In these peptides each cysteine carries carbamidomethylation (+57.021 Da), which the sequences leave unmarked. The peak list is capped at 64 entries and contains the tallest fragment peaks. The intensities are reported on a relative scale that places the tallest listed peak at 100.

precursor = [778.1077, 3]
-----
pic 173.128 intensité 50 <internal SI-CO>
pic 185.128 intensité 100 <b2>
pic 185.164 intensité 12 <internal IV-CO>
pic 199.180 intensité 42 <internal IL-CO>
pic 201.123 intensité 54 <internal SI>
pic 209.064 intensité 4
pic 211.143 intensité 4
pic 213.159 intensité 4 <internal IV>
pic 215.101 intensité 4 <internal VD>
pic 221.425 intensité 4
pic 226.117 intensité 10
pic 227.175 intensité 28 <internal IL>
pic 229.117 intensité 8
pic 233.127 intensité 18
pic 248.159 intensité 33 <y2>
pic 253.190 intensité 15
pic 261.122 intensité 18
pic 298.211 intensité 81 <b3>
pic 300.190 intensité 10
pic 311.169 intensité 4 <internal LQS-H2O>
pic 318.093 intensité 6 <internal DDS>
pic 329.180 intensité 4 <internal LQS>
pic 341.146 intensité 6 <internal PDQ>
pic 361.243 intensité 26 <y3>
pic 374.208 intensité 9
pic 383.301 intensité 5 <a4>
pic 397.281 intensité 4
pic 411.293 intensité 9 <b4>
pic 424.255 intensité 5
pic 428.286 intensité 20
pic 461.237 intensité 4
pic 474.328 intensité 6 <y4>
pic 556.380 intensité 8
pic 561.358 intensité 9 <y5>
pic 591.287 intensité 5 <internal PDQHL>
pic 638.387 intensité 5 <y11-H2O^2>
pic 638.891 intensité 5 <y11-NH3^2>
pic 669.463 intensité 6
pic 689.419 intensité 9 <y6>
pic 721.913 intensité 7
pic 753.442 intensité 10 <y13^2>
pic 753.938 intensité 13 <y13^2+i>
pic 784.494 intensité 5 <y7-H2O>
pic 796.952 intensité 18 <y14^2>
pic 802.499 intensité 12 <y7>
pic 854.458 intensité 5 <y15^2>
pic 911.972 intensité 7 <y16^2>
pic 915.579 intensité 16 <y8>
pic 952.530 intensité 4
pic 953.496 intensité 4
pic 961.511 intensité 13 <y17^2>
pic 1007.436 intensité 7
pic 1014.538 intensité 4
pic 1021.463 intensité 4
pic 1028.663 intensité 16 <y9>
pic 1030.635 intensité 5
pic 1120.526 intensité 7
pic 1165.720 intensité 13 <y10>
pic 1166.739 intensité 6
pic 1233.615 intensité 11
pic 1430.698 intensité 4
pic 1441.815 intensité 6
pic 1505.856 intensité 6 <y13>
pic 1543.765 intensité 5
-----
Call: AILIVDDSPDQHLLLQSILTK 0.99
Modifications: none
Molecular formula: C105H178N26O33
Bonds covered: 16 of 20
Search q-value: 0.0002
Organism: Nitrospira moscoviensis
Neutral mass: 2331.301 Da
Stretches of unproven order: A1-I2, P9-Q11, T20-K21

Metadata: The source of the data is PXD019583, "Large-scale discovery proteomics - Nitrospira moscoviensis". The sample analysed here came from Nitrospira moscoviensis. Proteolysis was carried out with trypsin. The mass spectrometer was Q Exactive.